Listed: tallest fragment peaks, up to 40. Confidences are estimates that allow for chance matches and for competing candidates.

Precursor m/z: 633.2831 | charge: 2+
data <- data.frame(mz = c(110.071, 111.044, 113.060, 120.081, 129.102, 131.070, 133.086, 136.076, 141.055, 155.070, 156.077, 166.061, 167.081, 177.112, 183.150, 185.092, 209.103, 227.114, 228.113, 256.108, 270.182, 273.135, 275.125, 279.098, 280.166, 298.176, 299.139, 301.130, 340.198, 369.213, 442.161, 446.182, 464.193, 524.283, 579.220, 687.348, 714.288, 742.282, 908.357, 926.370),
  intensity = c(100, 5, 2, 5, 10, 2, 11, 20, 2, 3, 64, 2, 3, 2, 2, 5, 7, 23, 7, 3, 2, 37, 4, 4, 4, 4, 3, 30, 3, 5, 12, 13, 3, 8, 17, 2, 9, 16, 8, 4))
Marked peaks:
y1 +H 156.077
y2 +A 227.114
y3 +I 340.198
y5 +PS 524.283
y6 +Y 687.348
b2 +HY 301.130
b3 +Y 464.193
b4 +D 579.220
b5 +Y 742.282
b7 +PS 926.370
y2-H2O 209.103
b3-H2O 446.182
b7-H2O 908.357
a2 273.135
a5 714.288
int PS-H2O 167.081
int PS 185.092
int YD 279.098
int PSI-H2O 280.166
int PSI 298.176
int PSIA 369.213
int YYD 442.161
imm. H 110.071
imm. Y 136.076
Proposed peptide: HYYDYPSIAH [0.99]
Error: +0.3 ppm | Explained intensity: 86% | Protein's organism: Homo sapiens | Measured neutral mass: 1264.552 Da

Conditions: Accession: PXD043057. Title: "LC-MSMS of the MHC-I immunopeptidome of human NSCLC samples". The sample is from Homo sapiens. Conditions of this sample: material: lung tumor tissue; clinical group: non-small cell lung carcinoma; extract: MHC class I immunoprecipitation (W6/32), eluted peptides. No protease was used to prepare these peptides. The data come from orbitrap.